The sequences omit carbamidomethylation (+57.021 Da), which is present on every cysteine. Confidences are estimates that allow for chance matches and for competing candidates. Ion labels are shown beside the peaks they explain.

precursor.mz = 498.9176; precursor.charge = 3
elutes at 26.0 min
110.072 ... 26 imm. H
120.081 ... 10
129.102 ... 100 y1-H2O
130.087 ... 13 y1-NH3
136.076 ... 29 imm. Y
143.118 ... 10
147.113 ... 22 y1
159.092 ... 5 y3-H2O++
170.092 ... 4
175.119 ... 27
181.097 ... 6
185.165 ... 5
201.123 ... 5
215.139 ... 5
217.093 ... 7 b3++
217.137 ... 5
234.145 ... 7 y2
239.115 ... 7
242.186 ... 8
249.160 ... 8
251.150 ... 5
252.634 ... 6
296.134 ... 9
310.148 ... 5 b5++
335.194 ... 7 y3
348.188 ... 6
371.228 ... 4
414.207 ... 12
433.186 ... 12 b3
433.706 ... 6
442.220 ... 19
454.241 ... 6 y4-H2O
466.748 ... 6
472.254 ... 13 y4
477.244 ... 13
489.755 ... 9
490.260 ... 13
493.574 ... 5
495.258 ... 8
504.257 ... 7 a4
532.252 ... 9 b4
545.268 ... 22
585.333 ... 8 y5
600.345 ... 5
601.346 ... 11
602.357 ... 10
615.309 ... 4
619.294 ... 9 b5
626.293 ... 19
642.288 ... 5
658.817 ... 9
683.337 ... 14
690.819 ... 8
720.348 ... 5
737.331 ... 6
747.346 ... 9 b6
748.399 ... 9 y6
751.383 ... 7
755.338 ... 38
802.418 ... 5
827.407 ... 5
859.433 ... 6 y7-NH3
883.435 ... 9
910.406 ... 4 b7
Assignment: REM(+15.99)VSQYLHTSK
Certainty: 0.99
Monoisotopic mass: 1493.7297 Da; Cleavages seen: 9 of 11; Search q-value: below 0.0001; Species: Mus musculus; Stretches of unproven order: R1-M3

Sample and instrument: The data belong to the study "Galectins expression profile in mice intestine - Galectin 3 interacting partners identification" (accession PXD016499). The sample originates from Mus musculus. Conditions of this sample: strain: C57BL/6; material: jejunum enterocytes. Proteins were subjected to digestion with trypsin. Fragmentation by HCD.